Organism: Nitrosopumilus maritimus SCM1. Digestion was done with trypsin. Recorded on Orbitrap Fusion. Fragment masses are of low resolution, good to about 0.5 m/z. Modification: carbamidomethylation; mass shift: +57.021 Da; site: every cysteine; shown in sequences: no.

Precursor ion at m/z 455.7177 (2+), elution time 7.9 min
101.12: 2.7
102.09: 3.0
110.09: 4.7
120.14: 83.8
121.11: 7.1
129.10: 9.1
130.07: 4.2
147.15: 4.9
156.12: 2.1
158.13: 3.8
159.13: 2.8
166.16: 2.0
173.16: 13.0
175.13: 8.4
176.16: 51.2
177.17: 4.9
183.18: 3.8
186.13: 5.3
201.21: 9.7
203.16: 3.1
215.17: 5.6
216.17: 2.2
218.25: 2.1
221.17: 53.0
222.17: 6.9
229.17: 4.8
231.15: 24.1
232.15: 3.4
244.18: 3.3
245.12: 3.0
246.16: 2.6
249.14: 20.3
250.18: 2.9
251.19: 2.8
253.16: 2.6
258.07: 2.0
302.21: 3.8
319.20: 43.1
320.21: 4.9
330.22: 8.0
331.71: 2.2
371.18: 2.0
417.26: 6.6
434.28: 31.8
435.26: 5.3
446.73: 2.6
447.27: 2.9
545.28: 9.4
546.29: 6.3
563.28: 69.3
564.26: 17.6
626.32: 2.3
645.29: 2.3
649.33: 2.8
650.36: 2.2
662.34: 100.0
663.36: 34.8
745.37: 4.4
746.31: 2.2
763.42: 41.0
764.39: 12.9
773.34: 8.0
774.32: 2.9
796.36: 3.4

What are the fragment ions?
175.13 -> y1; 319.20 -> y3; 434.28 -> y4; 563.28 -> y5; 662.34 -> y6; 331.71 -> y6²⁺; 763.42 -> y7; 249.14 -> b2; 649.33 -> b6; 158.13 -> y1-NH3; 244.18 -> y2-H2O; 302.21 -> y3-NH3; 417.26 -> y4-NH3; 545.28 -> y5-H2O; 645.29 -> y6-NH3; 745.37 -> y7-H2O; 231.15 -> b2-H2O; 330.22 -> b3-H2O; 221.17 -> a2; 435.26 -> y4 iso1; 564.26 -> y5 iso1; 663.36 -> y6 iso1; 764.39 -> y7 iso1

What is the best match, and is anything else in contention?
FTVEDGSR (confidence 0.99)

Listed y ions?
y1, y3, y4, y5, y6 and y7.

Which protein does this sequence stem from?
Pyruvate carboxyltransferase (Nmar_1293, A9A1L0), residues 155 to 162.